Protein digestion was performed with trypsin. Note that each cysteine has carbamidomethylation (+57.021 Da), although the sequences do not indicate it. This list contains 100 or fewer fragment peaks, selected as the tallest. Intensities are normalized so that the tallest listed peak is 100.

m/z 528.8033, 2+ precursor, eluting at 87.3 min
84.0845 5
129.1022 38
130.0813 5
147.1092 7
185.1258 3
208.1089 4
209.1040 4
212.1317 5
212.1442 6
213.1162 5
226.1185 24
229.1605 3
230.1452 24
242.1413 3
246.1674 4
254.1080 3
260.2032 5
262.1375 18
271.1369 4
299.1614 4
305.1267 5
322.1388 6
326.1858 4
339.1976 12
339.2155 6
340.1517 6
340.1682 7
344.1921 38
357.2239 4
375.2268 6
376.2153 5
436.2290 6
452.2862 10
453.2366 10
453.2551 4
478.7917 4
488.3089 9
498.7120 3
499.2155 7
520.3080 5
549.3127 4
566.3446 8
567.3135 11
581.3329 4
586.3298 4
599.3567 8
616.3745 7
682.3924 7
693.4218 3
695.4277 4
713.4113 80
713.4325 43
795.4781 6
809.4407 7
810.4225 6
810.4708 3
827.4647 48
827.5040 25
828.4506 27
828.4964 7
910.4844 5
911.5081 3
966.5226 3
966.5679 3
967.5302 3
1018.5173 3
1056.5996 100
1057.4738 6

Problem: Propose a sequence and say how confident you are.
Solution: TKNPQLIDK
Estimated probability: 0.99

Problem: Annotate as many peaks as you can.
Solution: [(262.1375, "y2"), (375.2268, "y3"), (488.3089, "y4"), (616.3745, "y5"), (713.4113, "y6"), (827.4647, "y7"), (344.1921, "b3"), (682.3924, "b6"), (795.4781, "b7"), (910.4844, "b8"), (129.1022, "y1-H2O"), (809.4407, "y7-H2O"), (810.4225, "y7-NH3"), (326.1858, "b3-H2O"), (452.2862, "int(PQLI)"), (567.3135, "int(PQLID)")]

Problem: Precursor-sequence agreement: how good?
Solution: The calculated m/z equals 528.8060; accordingly, the error equals -5.2 ppm.